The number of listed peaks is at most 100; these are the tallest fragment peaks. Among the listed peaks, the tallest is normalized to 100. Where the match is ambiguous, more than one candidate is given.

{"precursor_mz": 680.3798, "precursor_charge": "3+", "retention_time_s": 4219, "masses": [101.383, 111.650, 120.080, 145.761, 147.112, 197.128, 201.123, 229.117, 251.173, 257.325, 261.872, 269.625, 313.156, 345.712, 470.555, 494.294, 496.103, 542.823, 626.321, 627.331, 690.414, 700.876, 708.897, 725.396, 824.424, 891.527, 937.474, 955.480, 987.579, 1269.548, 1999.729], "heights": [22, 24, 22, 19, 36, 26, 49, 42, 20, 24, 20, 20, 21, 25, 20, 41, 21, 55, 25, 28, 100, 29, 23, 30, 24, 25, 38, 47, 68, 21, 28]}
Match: VEFIHVTEPPSLPVFSLK - 0.90
Mods: none
Elemental formula: C98H151N21O26
Monoisotopic mass: 2038.1139 Da
Precursor error: +1.8 ppm
Matched intensity: 61%
Bonds covered: 8 of 17
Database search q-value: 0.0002
Protein match: Uncharacterized protein LOC116290039 (LOC116290039, A0A6P8H8X8)
Residues: 38-55
Peak identities: 690.414 [y6] | 987.579 [y9] | 542.823 [y10++] | 201.123 [a2] | 955.480 [b8] | 229.117 [b2] | 494.294 [y4] | 937.474 [b8-H2O] | 147.112 [y1] | 725.396 [b6] | 197.128 [PV internal] | 345.712 [y6++] | 626.321 [b5] | 120.080 [immonium F]

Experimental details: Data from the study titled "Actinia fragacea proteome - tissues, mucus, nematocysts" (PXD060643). Sample from Actinia fragacea. Sample details: extract: SDT buffer protein extract, trypsin digest. Proteolytic enzyme: trypsin. Data acquired on Q Exactive HF.